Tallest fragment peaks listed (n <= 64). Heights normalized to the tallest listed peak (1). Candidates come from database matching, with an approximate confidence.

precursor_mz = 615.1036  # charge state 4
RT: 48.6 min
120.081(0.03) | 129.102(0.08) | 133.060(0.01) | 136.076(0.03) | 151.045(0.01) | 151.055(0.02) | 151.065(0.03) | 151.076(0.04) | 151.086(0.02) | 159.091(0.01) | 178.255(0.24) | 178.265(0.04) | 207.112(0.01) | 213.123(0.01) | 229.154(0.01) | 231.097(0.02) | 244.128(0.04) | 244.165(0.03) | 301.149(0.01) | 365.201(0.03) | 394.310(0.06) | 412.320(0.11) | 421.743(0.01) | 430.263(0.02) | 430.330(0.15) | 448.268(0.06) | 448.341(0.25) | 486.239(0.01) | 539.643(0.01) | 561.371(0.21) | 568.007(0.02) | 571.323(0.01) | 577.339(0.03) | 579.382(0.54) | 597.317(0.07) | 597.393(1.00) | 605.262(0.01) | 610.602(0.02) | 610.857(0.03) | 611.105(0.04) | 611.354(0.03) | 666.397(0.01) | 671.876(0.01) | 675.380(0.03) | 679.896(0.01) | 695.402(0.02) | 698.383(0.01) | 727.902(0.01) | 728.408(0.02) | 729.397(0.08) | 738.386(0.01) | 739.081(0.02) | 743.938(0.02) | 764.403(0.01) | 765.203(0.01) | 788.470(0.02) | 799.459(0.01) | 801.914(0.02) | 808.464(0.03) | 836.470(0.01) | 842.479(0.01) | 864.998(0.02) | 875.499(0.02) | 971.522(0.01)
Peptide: LERLYLSKNQLKELPEKMPK, 0.90
Modifications: none; Elemental formula: C111H189N29O31S; Precursor mass error: +1.1 ppm; Intensity explained: 16%; Bond coverage: 10 of 19; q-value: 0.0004; Source protein: Decorin (DCN, P07585); Location: 131-150; Observed mass: 2456.385 Da; Order taken from the database: L1-E2, R3-Y5, N9-L11, P15-M18, P19-K20
Fragment annotation: 129.102: y1-H2O, 136.076: immonium Y, 244.165: y2, 365.201: y6²⁺, 421.743: y7²⁺, 610.602: precursor-H2O⁴⁺, 610.857: precursor-H2O⁴⁺ isotope, 611.105: precursor-H2O⁴⁺ 2nd isotope, 611.354: precursor-H2O⁴⁺ 3rd isotope, 675.380: b5, 679.896: b11²⁺, 727.902: y12²⁺, 728.408: y12²⁺ isotope, 729.397: y6, 739.081: y18³⁺, 743.938: b12²⁺, 788.470: b6, 799.459: b13-H2O²⁺, 808.464: b13²⁺, 842.479: y7, 864.998: b14²⁺, 875.499: b7, 971.522: y8

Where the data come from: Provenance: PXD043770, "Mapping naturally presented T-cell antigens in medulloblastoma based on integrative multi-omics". Sample from Homo sapiens. Experimental condition: material: brain tumor tissue; clinical group: medulloblastoma; extract: HLA class II immunoprecipitation (Tü39 and L243). Digestion protocol: none (no protease). Data were collected with HCD fragmentation on Orbitrap Fusion Lumos.